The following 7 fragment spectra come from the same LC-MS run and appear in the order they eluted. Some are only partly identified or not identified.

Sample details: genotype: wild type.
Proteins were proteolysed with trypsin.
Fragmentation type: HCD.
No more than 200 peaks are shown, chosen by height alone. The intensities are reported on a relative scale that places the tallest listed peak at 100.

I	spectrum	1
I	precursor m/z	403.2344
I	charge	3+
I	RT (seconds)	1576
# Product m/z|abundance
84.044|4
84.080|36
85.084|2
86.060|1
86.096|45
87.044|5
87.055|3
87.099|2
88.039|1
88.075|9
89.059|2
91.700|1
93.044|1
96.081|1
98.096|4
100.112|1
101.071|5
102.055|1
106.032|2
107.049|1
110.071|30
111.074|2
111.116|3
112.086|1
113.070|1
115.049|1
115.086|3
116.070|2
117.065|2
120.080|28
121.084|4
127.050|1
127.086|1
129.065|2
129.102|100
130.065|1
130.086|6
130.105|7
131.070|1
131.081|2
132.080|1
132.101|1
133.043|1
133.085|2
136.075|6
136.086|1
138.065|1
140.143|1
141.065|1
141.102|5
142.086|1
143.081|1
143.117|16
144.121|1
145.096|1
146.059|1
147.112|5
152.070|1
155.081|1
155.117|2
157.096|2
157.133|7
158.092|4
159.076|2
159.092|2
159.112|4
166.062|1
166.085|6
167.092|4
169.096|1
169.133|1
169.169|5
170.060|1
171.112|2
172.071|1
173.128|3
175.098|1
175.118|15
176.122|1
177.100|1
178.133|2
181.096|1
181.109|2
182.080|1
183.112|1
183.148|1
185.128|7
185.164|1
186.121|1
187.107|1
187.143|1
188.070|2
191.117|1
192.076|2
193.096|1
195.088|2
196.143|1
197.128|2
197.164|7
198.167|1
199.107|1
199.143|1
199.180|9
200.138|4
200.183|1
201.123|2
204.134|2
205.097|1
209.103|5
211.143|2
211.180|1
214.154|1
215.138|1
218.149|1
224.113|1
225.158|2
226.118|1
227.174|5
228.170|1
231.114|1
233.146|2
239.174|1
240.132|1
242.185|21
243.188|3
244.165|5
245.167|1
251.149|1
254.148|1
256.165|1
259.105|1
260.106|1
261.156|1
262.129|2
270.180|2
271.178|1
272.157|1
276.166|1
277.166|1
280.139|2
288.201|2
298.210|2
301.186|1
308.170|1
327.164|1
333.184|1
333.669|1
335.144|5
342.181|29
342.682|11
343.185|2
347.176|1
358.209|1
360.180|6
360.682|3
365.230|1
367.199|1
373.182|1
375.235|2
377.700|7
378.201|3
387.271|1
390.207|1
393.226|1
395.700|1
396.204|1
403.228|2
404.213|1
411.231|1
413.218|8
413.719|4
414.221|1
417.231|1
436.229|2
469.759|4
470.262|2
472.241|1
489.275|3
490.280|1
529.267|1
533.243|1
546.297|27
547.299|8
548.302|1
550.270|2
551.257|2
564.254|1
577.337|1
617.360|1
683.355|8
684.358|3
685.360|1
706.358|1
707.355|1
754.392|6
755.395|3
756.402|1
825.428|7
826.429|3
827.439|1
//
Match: (cam)-VLIAAHGNSLR
P(correct): 0.85
Competing matches: none of these (0.15)
Modifications: carbamidomethylation on the N-terminus
Precursor mass error: -1.6 ppm
Matched peaks:
86.10 → L/I immonium
87.06 → N immonium
87.10 → L/I immonium M+1
110.07 → H immonium
111.07 → H immonium M+1
112.09 → R-17 immonium
115.09 → int AA-28
129.10 → a1
130.11 → a1 M+1
143.08 → int AA
157.10 → b1
157.13 → int IA-28
158.09 → y1-17
167.09 → int HG-28
172.07 → int GN
173.13 → int SL-28
175.12 → y1
176.12 → y1 M+1
181.11 → int AH-28
183.11 → int SL-18
185.13 → int IA
195.09 → int HG
199.18 → int LI-28
200.18 → int LI-28 M+1
201.12 → int SL
209.10 → int AH
227.17 → int LI
242.19 → a2
243.19 → a2 M+1
256.17 → int IAA
259.11 → int GNS
270.18 → b2
271.18 → y2-17
280.14 → int AAH
288.20 → y2
298.21 → int LIA
333.67 → y6-17^2+
342.18 → y6^2+
342.68 → y6^2+ M+1
343.19 → y6^2+ M+2
358.21 → y3-17
375.24 → y3
377.70 → y7^2+
378.20 → y7^2+ M+1
393.23 → int IAAH
413.22 → y8^2+
413.72 → y8^2+ M+1
414.22 → y8^2+ M+2
417.23 → b8^2+
469.76 → y9^2+
470.26 → y9^2+ M+1
489.28 → y4
490.28 → y4 M+1
529.27 → y5-17
546.30 → y5
547.30 → y5 M+1
548.30 → y5 M+2
683.36 → y6
684.36 → y6 M+1
685.36 → y6 M+2
754.39 → y7
755.40 → y7 M+1
756.40 → y7 M+2
825.43 → y8
826.43 → y8 M+1
827.44 → y8 M+2

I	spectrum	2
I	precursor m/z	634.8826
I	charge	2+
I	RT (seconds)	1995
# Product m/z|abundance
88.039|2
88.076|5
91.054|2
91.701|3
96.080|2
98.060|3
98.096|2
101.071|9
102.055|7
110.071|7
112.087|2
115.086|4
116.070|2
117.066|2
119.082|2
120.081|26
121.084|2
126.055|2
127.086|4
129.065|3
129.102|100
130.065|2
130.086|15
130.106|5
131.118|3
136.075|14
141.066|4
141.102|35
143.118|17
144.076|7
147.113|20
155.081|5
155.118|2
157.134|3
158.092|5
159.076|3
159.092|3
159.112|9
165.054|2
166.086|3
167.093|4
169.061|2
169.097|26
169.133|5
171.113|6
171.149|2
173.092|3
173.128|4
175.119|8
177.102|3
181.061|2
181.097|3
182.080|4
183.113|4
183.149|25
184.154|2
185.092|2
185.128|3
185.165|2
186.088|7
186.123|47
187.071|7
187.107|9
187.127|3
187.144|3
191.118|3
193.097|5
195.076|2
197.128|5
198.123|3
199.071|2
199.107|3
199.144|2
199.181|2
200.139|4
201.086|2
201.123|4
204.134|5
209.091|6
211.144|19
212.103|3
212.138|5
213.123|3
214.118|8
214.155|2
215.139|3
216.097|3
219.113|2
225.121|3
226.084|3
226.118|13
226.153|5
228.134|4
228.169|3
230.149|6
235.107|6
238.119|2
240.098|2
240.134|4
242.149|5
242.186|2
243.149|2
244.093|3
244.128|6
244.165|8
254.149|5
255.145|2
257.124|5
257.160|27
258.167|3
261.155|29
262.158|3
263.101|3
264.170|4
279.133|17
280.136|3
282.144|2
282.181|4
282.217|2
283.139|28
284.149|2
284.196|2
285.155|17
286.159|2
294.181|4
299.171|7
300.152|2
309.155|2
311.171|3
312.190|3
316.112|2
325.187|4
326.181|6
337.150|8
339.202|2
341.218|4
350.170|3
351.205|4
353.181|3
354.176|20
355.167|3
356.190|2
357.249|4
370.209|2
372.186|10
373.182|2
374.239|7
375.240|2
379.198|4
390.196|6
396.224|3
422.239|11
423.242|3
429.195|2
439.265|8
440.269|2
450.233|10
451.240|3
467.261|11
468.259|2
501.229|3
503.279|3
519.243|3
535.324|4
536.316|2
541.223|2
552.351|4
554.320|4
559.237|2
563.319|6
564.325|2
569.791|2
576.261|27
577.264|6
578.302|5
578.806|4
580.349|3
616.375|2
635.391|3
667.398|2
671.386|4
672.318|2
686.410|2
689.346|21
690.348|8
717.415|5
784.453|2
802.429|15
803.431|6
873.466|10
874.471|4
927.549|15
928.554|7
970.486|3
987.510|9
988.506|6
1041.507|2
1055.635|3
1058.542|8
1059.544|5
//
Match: (cam)-GVKPITLELGGK
P(correct): 0.75
Competing matches: none of these (0.25)
Matched peaks:
102.06 → E immonium
129.10 → y1-18
130.09 → y1-17
130.11 → y1-18 M+1
147.11 → y1
186.12 → a2
187.11 → y2-17
187.13 → a2 M+1
204.13 → y2
214.12 → b2
244.13 → y3-17
261.16 → y3
262.16 → y3 M+1
325.19 → b3-17
374.24 → y4
375.24 → y4 M+1
422.24 → b4-17
423.24 → b4-17 M+1
439.27 → b4
440.27 → b4 M+1
503.28 → y5
535.32 → b5-17
552.35 → b5
717.42 → y7
927.55 → y9
928.55 → y9 M+1
1055.64 → y10

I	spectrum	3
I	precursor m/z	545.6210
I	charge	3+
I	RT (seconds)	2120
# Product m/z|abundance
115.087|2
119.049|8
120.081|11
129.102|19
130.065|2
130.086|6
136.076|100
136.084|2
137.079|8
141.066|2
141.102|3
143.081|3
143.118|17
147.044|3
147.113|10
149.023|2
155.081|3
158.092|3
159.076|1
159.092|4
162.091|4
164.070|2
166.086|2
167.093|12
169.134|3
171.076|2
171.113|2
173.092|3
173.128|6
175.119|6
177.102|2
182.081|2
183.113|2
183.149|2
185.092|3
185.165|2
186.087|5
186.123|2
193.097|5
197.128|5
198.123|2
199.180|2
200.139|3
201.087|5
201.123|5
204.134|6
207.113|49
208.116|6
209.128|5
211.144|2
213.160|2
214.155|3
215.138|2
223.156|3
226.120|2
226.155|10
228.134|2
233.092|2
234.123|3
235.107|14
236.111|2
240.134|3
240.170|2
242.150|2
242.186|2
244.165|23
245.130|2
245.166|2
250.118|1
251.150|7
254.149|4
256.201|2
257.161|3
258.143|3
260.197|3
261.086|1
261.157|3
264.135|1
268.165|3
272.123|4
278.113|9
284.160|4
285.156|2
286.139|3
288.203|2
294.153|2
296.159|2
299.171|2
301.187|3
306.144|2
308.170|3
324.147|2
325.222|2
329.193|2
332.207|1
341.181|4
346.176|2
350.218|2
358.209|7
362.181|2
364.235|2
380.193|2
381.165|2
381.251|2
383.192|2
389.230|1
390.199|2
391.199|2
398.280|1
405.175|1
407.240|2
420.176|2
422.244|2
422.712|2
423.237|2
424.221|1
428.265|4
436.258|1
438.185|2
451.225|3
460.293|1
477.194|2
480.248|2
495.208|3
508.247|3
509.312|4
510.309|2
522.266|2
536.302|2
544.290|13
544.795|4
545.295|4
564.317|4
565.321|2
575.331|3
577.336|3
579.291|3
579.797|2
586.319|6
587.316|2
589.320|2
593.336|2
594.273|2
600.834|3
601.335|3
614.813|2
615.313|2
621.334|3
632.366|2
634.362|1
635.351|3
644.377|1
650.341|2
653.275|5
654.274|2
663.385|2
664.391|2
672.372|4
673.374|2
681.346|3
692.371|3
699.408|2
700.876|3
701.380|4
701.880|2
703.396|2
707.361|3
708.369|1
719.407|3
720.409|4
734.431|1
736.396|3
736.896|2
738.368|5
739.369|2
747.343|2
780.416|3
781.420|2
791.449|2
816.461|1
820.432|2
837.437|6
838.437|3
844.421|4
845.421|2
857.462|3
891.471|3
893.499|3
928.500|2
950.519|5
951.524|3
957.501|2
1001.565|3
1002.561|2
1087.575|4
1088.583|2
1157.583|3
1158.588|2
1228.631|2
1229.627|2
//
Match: YAAELHLVH(cam)WNPK
P(correct): 0.65
Competing matches: YAAELH(cam)LVHWNPK (0.05); none of these (0.30)
Positional isomers that this scan does not fully resolve.
Matched peaks, taking the likeliest candidate:
115.09 → int AA-28
129.10 → y1-18
130.09 → y1-17
136.08 → Y immonium
137.08 → Y immonium M+1
143.08 → int AA
147.11 → y1
159.09 → W immonium
173.09 → int AE-28
185.17 → int LV-28
201.09 → int AE
207.11 → a2
208.12 → a2 M+1
213.16 → int LV
223.16 → int LH-28
226.16 → y2-18
235.11 → b2
236.11 → b2 M+1
244.17 → y2
245.17 → y2 M+1
251.15 → int LH
264.14 → y4-17^2+
272.12 → int AAE
294.15 → int VH(cam)
306.14 → b3
341.18 → y3-17
350.22 → int HLV
358.21 → y3
362.18 → int ELH-18
364.24 → int LHL
380.19 → int ELH
381.17 → int H(cam)W
407.24 → int LVH(cam)
495.21 → int H(cam)WN
600.83 → y9^2+
601.34 → y9^2+ M+1
700.88 → y11^2+
701.38 → y11^2+ M+1
701.88 → y11^2+ M+2
736.40 → y12^2+
736.90 → y12^2+ M+1
738.37 → y5
739.37 → y5 M+1
837.44 → y6
838.44 → y6 M+1
950.52 → y7
951.52 → y7 M+1
1087.58 → y8
1088.58 → y8 M+1

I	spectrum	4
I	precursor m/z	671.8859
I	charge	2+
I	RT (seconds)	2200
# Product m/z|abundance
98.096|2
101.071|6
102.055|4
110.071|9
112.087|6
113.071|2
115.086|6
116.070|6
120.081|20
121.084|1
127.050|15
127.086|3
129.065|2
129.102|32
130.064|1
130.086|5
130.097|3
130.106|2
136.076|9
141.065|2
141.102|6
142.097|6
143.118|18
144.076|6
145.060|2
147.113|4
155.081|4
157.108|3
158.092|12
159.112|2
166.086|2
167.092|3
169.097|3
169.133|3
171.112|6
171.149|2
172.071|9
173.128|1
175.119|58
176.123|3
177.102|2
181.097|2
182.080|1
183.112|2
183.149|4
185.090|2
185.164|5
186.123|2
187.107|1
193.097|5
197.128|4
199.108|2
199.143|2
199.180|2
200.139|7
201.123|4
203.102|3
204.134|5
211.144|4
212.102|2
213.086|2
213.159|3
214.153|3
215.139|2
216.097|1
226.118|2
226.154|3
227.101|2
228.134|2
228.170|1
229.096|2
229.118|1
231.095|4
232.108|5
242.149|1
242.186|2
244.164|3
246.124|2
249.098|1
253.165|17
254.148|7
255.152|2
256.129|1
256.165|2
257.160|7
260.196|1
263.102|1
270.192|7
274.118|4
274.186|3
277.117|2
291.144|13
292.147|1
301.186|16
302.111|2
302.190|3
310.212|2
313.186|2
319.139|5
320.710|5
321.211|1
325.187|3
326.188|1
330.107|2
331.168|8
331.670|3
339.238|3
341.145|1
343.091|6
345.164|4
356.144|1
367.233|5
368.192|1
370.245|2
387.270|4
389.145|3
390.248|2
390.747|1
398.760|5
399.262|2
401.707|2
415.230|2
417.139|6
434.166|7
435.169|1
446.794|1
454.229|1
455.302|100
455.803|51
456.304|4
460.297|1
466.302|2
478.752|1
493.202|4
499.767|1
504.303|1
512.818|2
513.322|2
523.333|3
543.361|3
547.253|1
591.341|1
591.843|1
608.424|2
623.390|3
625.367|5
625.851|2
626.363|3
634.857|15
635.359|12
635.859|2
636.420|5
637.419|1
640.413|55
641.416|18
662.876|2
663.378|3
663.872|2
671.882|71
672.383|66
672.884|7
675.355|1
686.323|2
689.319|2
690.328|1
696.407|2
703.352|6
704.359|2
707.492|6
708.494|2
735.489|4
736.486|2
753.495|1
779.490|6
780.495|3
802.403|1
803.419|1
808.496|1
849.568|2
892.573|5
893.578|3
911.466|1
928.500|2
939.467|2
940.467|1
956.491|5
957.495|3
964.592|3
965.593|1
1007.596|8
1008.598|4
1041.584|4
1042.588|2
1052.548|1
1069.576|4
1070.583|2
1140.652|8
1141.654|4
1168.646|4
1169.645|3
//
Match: (cam)-NFDLRPGVIVR
P(correct): 0.85
Competing matches: none of these (0.15)
Modifications: carbamidomethylation on the N-terminus
Precursor mass error: +4.1 ppm
Matched peaks:
112.09 → R-17 immonium
120.08 → F immonium
121.08 → F immonium M+1
127.09 → int PG-28
144.08 → a1
155.08 → int PG
157.11 → y1-18
158.09 → y1-17
172.07 → b1
175.12 → y1
176.12 → y1 M+1
185.16 → int VI-28
201.12 → int DL-28
213.16 → int VI
229.12 → int DL
254.15 → int PGV
255.15 → int PGV M+1
257.16 → y2-17
263.10 → int FD
270.19 → int LR
274.19 → y2
291.14 → a2
292.15 → a2 M+1
302.11 → b2-17
319.14 → b2
320.71 → y6^2+
321.21 → y6^2+ M+1
367.23 → int PGVI
370.25 → y3-17
387.27 → y3
390.25 → y7-17^2+
390.75 → y7-17^2+ M+1
398.76 → y7^2+
399.26 → y7^2+ M+1
417.14 → b3-17
434.17 → b3
435.17 → b3 M+1
455.30 → y8^2+
455.80 → y8^2+ M+1
456.30 → y8^2+ M+2
466.30 → int PGVIV
478.75 → b8^2+
504.30 → y9-17^2+
512.82 → y9^2+
513.32 → y9^2+ M+1
543.36 → y5
547.25 → b4
623.39 → y6-17
640.41 → y6
641.42 → y6 M+1
662.88 → parent-18^2+
663.38 → parent-18^2+ M+1
671.88 → parent^2+
672.38 → parent^2+ M+1
672.88 → parent^2+ M+2
675.36 → a5
686.32 → b5-17
703.35 → b5
704.36 → b5 M+1
779.49 → y7-17
780.50 → y7-17 M+1
892.57 → y8-17
893.58 → y8-17 M+1
928.50 → a8
939.47 → b8-17
940.47 → b8-17 M+1
956.49 → b8
957.50 → b8 M+1
1007.60 → y9-17
1008.60 → y9-17 M+1
1041.58 → a9
1042.59 → a9 M+1
1052.55 → b9-17
1069.58 → b9
1070.58 → b9 M+1
1140.65 → a10
1141.65 → a10 M+1
1168.65 → b10
1169.65 → b10 M+1

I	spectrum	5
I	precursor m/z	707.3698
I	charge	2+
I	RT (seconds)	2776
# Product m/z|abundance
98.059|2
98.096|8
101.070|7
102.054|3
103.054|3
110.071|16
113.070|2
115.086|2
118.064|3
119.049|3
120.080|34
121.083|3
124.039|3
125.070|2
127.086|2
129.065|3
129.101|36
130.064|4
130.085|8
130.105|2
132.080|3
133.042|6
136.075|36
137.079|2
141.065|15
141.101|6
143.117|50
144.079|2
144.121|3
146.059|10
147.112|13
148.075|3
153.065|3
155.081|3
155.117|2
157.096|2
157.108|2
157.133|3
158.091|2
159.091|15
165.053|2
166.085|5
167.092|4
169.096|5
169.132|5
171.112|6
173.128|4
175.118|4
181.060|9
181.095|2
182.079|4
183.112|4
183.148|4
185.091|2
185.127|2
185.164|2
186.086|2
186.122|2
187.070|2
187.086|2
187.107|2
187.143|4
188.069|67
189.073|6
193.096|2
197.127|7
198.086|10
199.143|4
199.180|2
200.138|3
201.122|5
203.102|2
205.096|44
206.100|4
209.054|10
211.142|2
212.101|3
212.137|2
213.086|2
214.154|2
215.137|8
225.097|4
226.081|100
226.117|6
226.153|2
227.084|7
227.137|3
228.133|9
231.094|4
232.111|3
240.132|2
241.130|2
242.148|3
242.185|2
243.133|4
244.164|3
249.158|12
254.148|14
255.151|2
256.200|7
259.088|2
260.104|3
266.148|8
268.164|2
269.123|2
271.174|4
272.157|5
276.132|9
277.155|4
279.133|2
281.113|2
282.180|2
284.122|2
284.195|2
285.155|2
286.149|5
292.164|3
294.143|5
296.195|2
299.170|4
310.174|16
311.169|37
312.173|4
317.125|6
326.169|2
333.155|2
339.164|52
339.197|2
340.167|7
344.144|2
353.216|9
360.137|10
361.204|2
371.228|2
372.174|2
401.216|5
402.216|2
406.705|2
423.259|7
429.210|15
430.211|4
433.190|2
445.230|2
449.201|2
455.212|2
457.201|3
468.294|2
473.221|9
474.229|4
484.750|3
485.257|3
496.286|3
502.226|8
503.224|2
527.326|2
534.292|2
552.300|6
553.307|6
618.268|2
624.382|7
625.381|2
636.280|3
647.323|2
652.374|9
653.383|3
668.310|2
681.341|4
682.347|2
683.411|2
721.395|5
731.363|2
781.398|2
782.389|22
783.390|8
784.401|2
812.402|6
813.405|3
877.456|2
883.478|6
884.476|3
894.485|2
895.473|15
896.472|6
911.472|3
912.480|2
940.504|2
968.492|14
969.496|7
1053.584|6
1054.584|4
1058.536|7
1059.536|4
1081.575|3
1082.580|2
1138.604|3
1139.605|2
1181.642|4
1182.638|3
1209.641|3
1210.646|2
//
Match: REPLGVC(cam)VGIGAW
P(correct): 0.90
Modifications: carbamidomethylation on C7
Precursor mass error: +1.1 ppm
Matched peaks:
102.05 → E immonium
133.04 → C(cam) immonium
159.09 → W immonium
187.09 → y1-18
205.10 → y1
206.10 → y1 M+1
269.12 → b2-17
276.13 → y2
286.15 → b2
333.16 → y3
406.71 → b7^2+
468.29 → a4
484.75 → b9^2+
485.26 → b9^2+ M+1
496.29 → b4
553.31 → b5
624.38 → a6
625.38 → a6 M+1
652.37 → b6
653.38 → b6 M+1
812.40 → b7
813.41 → b7 M+1
883.48 → a8
884.48 → a8 M+1
911.47 → b8
912.48 → b8 M+1
940.50 → a9
968.49 → b9
969.50 → b9 M+1
1053.58 → a10
1054.58 → a10 M+1
1081.58 → b10
1082.58 → b10 M+1
1138.60 → b11
1139.61 → b11 M+1
1181.64 → a12
1182.64 → a12 M+1
1209.64 → b12
1210.65 → b12 M+1

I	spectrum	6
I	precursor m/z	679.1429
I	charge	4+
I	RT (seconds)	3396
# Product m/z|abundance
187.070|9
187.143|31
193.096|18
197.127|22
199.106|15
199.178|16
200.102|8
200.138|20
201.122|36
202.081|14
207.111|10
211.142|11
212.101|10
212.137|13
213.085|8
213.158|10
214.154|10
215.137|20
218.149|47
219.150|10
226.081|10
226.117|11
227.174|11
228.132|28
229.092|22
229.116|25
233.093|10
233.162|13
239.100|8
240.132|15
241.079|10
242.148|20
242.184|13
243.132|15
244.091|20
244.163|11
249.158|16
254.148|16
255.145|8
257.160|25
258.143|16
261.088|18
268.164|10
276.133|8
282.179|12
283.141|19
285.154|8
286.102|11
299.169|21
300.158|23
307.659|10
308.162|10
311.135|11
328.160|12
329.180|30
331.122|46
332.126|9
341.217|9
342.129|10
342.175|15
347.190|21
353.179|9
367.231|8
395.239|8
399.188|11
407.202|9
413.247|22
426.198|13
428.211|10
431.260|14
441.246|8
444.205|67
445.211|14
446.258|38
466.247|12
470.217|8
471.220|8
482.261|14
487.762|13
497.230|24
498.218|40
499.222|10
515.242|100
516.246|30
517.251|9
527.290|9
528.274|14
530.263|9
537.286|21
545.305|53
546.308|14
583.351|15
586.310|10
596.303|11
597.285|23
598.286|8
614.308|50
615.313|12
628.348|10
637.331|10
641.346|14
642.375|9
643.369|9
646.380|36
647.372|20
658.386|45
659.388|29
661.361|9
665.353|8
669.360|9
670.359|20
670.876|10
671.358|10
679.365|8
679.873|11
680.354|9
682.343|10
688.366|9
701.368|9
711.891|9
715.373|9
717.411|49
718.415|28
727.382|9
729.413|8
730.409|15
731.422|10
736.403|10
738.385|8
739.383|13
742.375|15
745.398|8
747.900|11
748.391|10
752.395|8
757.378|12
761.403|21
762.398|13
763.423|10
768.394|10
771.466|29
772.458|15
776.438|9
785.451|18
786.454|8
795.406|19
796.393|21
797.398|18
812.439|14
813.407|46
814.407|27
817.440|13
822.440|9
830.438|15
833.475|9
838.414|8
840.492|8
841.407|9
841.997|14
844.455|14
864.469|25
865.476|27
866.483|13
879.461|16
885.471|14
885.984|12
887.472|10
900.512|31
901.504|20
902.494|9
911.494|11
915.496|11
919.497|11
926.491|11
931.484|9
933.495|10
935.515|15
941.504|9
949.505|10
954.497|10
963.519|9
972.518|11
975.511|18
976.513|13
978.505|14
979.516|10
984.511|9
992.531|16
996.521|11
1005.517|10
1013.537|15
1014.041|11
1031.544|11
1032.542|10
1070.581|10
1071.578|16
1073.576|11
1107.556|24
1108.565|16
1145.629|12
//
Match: (cam)-GGKIGLFGGAGVGKTVLIMELINNVAK
P(correct): 0.70
Competing matches: none of these (0.30)
Matched peaks:
200.14 → y2-18
201.12 → y2-17
218.15 → y2
219.15 → y2 M+1
228.13 → int AGV
283.14 → b3-17
285.15 → int NVA
300.16 → b3
328.16 → int NNV
341.22 → int LIN
342.18 → int INN
395.24 → b4-18
413.25 → b4
431.26 → y4
527.29 → b12-18^2+
528.27 → y5-17
545.31 → y5
546.31 → y5 M+1
583.35 → b6
641.35 → y6-17
658.39 → y6
659.39 → y6 M+1
670.36 → b15-18^2+
670.88 → b15-17^2+
729.41 → y13^2+
730.41 → b7
771.47 → y7
776.44 → b17-18^2+
785.45 → b17^2+
833.48 → b18-17^2+
842.00 → b18^2+
844.46 → b9
900.51 → y8
915.50 → b10
954.50 → b11-18
963.52 → b20-17^2+
972.52 → b11
1013.54 → y9-18
1031.54 → y9
1032.54 → y9 M+1
1071.58 → b12

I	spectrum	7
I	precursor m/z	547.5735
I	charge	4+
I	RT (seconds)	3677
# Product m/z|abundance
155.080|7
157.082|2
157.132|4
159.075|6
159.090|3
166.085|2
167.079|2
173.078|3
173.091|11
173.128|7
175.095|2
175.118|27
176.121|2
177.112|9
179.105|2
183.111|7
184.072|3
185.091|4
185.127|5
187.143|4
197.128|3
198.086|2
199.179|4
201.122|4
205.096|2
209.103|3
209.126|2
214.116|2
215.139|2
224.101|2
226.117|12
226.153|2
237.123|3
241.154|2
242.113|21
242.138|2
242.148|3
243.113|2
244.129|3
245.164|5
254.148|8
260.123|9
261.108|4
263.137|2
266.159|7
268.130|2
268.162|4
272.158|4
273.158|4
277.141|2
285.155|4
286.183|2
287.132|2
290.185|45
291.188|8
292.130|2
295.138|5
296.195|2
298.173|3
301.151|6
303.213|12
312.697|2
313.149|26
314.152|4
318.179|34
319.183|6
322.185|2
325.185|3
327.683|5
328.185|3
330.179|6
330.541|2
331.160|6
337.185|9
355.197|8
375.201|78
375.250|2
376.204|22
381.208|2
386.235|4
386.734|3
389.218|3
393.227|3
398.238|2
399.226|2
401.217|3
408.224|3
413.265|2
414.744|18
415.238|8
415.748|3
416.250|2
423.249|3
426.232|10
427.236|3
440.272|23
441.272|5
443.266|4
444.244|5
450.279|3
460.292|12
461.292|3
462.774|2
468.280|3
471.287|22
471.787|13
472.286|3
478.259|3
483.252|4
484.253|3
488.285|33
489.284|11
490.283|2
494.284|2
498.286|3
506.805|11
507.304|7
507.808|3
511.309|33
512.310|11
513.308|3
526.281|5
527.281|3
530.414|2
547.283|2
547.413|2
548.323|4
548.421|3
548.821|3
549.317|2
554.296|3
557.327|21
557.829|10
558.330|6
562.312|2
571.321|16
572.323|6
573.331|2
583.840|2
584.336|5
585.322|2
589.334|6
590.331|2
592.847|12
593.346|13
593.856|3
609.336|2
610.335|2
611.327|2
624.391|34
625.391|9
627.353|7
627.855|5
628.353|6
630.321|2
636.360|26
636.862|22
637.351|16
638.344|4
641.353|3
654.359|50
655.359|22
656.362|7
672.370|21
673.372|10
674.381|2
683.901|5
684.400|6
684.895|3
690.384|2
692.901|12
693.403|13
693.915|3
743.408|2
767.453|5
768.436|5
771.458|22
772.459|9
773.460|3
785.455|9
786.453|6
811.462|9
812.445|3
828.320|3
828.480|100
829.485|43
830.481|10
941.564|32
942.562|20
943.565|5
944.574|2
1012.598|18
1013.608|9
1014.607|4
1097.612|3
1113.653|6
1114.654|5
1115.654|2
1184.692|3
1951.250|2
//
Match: (cam)-LFGLTTILSATALGFLAHKR
P(correct): 0.75
Competing matches: none of these (0.25)
Matched peaks:
155.08 → int AT-18
157.13 → int AL-28
159.08 → int SA
173.09 → int AT
173.13 → int LS-28
175.12 → y1
176.12 → y1 M+1
183.11 → int LS-18
185.13 → int AL
187.14 → int LT-28
197.13 → int LT-18
201.12 → int LS
205.10 → int FG
209.10 → int AH
215.14 → int LT
226.12 → int ATA-18
242.11 → int SAT-18
242.15 → int ALG
243.11 → int SAT-18 M+1
244.13 → int ATA
254.15 → int GLT-18
260.12 → int SAT
266.16 → int HK
272.16 → int GLT
286.18 → y2-17
290.19 → a2
291.19 → a2 M+1
303.21 → y2
312.70 → y5^2+
318.18 → b2
319.18 → b2 M+1
322.19 → int LAH
331.16 → int SATA
375.20 → b3
376.20 → b3 M+1
386.24 → y6^2+
386.73 → y6^2+ M+1
389.22 → int ALGF
414.74 → y7^2+
423.25 → y3-17
440.27 → y3
441.27 → y3 M+1
450.28 → int LAHK
460.29 → a4
461.29 → a4 M+1
462.77 → y8-17^2+
471.29 → y8^2+
471.79 → y8^2+ M+1
472.29 → y8^2+ M+2
488.29 → b4
489.28 → b4 M+1
490.28 → b4 M+2
494.28 → y4-17
498.29 → y9-17^2+
506.81 → y9^2+
507.30 → y9^2+ M+1
507.81 → y9^2+ M+2
511.31 → y4
512.31 → y4 M+1
513.31 → y4 M+2
557.33 → y10^2+
557.83 → y10^2+ M+1
558.33 → y10^2+ M+2
571.32 → b5-18
572.32 → b5-18 M+1
573.33 → b5-18 M+2
583.84 → y11-18^2+
584.34 → y11-17^2+
589.33 → b5
592.85 → y11^2+
593.35 → y11^2+ M+1
624.39 → y5
625.39 → y5 M+1
627.35 → y12-18^2+
627.86 → y12-18^2+ M+1
628.35 → y12-18^2+ M+2
636.36 → y12^2+
636.86 → y12^2+ M+1
672.37 → b6-18
673.37 → b6-18 M+1
674.38 → b6-18 M+2
683.90 → y13-18^2+
684.40 → y13-18^2+ M+1
690.38 → b6
692.90 → y13^2+
693.40 → y13^2+ M+1
771.46 → y6
772.46 → y6 M+1
773.46 → y6 M+2
785.46 → b7-18
786.45 → b7-18 M+1
811.46 → y7-17
828.48 → y7
829.49 → y7 M+1
830.48 → y7 M+2
941.56 → y8
942.56 → y8 M+1
943.57 → y8 M+2
944.57 → y8 M+3
1012.60 → y9
1013.61 → y9 M+1
1014.61 → y9 M+2
1113.65 → y10
1114.65 → y10 M+1
1115.65 → y10 M+2
1184.69 → y11